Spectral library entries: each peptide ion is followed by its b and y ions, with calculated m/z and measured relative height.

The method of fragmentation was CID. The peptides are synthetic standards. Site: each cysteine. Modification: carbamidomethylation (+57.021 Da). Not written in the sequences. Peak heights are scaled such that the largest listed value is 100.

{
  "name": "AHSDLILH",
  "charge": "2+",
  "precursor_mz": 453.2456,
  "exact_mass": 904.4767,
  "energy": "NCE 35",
  "peaks": [[156.077, 34, "y(1)+"], [206.085, 1, "b(4)++"], [209.103, 64, "b(2)+"], [269.161, 14, "y(2)+"], [296.135, 6, "b(3)+"], [319.169, 1, "b(6)++"], [375.711, 3, "b(7)++"], [382.245, 7, "y(3)+"], [411.162, 6, "b(4)+"], [417.727, 41, "y(7)++"], [495.329, 7, "y(4)+"], [524.246, 4, "b(5)+"], [610.356, 10, "y(5)+"], [637.330, 20, "b(6)+"], [697.388, 100, "y(6)+"], [750.414, 46, "b(7)+"]]
}

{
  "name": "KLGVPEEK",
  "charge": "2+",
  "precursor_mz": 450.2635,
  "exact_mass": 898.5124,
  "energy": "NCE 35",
  "peaks": [[147.113, 4, "y(1)+"], [242.186, 7, "b(2)+"], [276.155, 50, "y(2)+"], [386.216, 1, "y(7)++"], [398.276, 22, "b(4)+"], [502.251, 43, "y(4)+"], [601.319, 3, "y(5)+"], [624.372, 84, "b(6)+"], [658.341, 81, "y(6)+"], [753.414, 16, "b(7)+"], [771.425, 100, "y(7)+"]]
}

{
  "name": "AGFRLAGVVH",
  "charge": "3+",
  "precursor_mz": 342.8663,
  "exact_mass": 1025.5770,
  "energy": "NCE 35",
  "peaks": [[129.066, 10, "b(2)+"], [156.077, 5, "y(1)+"], [206.121, 2, "y(4)++"], [216.621, 1, "b(4)++"], [241.640, 4, "y(5)++"], [255.145, 5, "y(2)+"], [273.163, 4, "b(5)++"], [298.182, 1, "y(6)++"], [308.682, 25, "b(6)++"], [337.193, 29, "b(7)++"], [354.214, 3, "y(3)+"], [376.232, 9, "y(7)++"], [386.727, 1, "b(8)++"], [411.235, 42, "y(4)+"], [432.235, 6, "b(4)+"], [449.767, 100, "y(8)++"], [478.277, 94, "y(9)++"], [482.272, 6, "y(5)+"], [545.319, 4, "b(5)+"], [616.357, 1, "b(6)+"]]
}

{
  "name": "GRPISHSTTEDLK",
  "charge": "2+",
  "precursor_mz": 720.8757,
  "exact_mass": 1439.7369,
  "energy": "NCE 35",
  "peaks": [[214.130, 3, "b(2)+"], [260.197, 21, "y(2)+"], [375.224, 6, "y(3)+"], [424.267, 6, "b(4)+"], [465.730, 2, "y(8)++"], [469.246, 2, "b(9)++"], [504.266, 3, "y(4)+"], [511.299, 5, "b(5)+"], [533.767, 9, "b(10)++"], [591.281, 100, "b(11)++"], [605.314, 10, "y(5)+"], [614.314, 3, "y(11)++"], [648.358, 62, "b(6)+"], [706.362, 7, "y(6)+"], [735.390, 5, "b(7)+"], [793.394, 10, "y(7)+"], [836.437, 6, "b(8)+"], [930.453, 3, "y(8)+"], [937.485, 5, "b(9)+"], [1017.485, 6, "y(9)+"], [1066.528, 15, "b(10)+"], [1181.555, 78, "b(11)+"], [1227.622, 25, "y(11)+"], [1294.639, 15, "b(12)+"]]
}

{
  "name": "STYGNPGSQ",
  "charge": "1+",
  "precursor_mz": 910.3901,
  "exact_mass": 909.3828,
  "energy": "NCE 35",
  "peaks": [[388.183, 100, "y(4)+"], [502.226, 5, "y(5)+"], [523.215, 3, "b(5)+"], [559.247, 4, "y(6)+"], [620.267, 2, "b(6)+"], [677.289, 4, "b(7)+"], [722.310, 17, "y(7)+"], [764.321, 19, "b(8)+"]]
}

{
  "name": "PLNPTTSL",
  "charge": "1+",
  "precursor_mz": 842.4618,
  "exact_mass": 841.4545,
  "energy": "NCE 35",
  "peaks": [[320.182, 1, "y(3)+"], [325.187, 22, "b(3)+"], [421.229, 3, "y(4)+"], [422.240, 2, "b(4)+"], [518.282, 100, "y(5)+"], [523.287, 9, "b(5)+"], [624.335, 31, "b(6)+"], [632.325, 35, "y(6)+"], [711.367, 38, "b(7)+"]]
}

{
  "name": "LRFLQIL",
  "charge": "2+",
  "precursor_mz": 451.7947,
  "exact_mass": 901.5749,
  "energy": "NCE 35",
  "peaks": [[132.102, 6, "y(1)+"], [245.186, 32, "y(2)+"], [270.192, 11, "b(2)+"], [329.705, 6, "b(5)++"], [373.245, 15, "y(3)+"], [386.247, 100, "b(6)++"], [395.253, 2, "y(6)++"], [417.261, 2, "b(3)+"], [530.345, 16, "b(4)+"], [633.397, 12, "y(5)+"], [658.404, 65, "b(5)+"], [771.488, 83, "b(6)+"], [789.498, 1, "y(6)+"]]
}

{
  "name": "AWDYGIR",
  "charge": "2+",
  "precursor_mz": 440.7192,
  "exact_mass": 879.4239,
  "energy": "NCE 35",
  "peaks": [[175.119, 2, "y(1)+"], [258.124, 45, "b(2)+"], [288.203, 2, "y(2)+"], [345.224, 9, "y(3)+"], [373.151, 13, "b(3)+"], [405.201, 6, "y(6)++"], [508.288, 20, "y(4)+"], [536.214, 3, "b(4)+"], [593.235, 1, "b(5)+"], [623.315, 100, "y(5)+"], [706.320, 3, "b(6)+"], [809.394, 1, "y(6)+"]]
}

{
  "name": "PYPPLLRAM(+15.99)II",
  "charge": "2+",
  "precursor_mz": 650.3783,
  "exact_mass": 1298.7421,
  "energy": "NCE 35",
  "peaks": [[261.123, 3, "b(2)+"], [455.229, 2, "b(4)+"], [471.794, 1, "y(8)++"], [520.320, 100, "y(9)++"], [528.289, 2, "b(9)++"], [584.831, 7, "b(10)++"], [601.852, 1, "y(10)++"], [619.360, 1, "y(5)+"], [942.581, 3, "y(8)+"], [1039.633, 8, "y(9)+"]]
}

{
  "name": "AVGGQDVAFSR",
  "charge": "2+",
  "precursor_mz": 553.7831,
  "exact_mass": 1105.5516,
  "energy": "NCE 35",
  "peaks": [[171.113, 10, "b(2)+"], [175.119, 2, "y(1)+"], [228.134, 3, "b(3)+"], [262.151, 17, "y(2)+"], [285.156, 2, "b(4)+"], [409.219, 30, "y(3)+"], [411.709, 5, "y(7)++"], [413.214, 8, "b(5)+"], [440.220, 3, "y(8)++"], [468.730, 37, "y(9)++"], [480.257, 61, "y(4)+"], [518.265, 14, "y(10)++"], [528.241, 12, "b(6)+"], [579.325, 18, "y(5)+"], [627.310, 15, "b(7)+"], [694.352, 33, "y(6)+"], [698.347, 9, "b(8)+"], [822.410, 10, "y(7)+"], [845.415, 8, "b(9)+"], [879.432, 10, "y(8)+"], [932.447, 2, "b(10)+"], [936.453, 100, "y(9)+"]]
}

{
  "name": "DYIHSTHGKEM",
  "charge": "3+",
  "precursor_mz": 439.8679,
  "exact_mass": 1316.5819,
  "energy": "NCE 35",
  "peaks": [[150.058, 2, "y(1)+"], [279.098, 22, "b(2)+"], [301.142, 8, "y(5)++"], [351.666, 2, "y(6)++"], [392.182, 3, "b(3)+"], [395.182, 21, "y(7)++"], [407.196, 3, "y(3)+"], [427.693, 2, "b(7)++"], [464.217, 95, "y(4)+"], [520.253, 100, "y(9)++"], [529.241, 6, "b(4)+"], [584.773, 10, "b(10)++"], [601.276, 6, "y(5)+"], [601.785, 4, "y(10)++"], [702.324, 2, "y(6)+"], [789.356, 9, "y(7)+"]]
}

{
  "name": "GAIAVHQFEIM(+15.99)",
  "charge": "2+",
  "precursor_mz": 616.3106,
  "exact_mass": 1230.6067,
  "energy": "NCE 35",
  "peaks": [[242.150, 3, "b(3)+"], [279.137, 39, "y(2)+"], [313.187, 2, "b(4)+"], [408.180, 8, "y(3)+"], [412.255, 6, "b(5)+"], [460.221, 1, "y(7)++"], [477.246, 5, "b(9)++"], [495.739, 9, "y(8)++"], [533.788, 7, "b(10)++"], [549.314, 19, "b(6)+"], [552.281, 14, "y(9)++"], [555.248, 6, "y(4)+"], [587.800, 52, "y(10)++"], [677.373, 5, "b(7)+"], [683.307, 6, "y(5)+"], [820.366, 14, "y(6)+"], [824.441, 31, "b(8)+"], [919.434, 8, "y(7)+"], [953.484, 79, "b(9)+"], [990.471, 10, "y(8)+"], [1066.568, 100, "b(10)+"]]
}